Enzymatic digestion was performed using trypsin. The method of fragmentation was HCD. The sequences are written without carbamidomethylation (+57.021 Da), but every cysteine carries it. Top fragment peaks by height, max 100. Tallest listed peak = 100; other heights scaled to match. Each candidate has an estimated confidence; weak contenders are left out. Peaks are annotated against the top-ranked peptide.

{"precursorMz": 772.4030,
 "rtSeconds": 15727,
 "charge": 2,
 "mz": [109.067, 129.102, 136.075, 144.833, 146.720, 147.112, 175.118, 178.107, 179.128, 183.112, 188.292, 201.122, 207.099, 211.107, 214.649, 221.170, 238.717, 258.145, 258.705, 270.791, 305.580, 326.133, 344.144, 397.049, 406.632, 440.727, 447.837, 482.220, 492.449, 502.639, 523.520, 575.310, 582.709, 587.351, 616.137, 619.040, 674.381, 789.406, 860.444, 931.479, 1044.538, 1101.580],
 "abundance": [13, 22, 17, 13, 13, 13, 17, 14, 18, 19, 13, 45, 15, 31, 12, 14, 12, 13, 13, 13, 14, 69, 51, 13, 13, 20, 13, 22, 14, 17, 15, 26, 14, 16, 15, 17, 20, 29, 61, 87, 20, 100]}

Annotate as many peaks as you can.
* 175.12 = y1
* 201.12 = a2
* 211.11 = b2-H2O
* 258.15 = int VGT
* 326.13 = b3-H2O
* 344.14 = b3
* 482.22 = b5-H2O
* 575.31 = y5
* 674.38 = y6
* 789.41 = y7
* 860.44 = y8
* 931.48 = y9
* 1101.58 = y11

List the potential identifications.
EVDVGLAADVGTLQ[Deamidated]R (prob. 99%)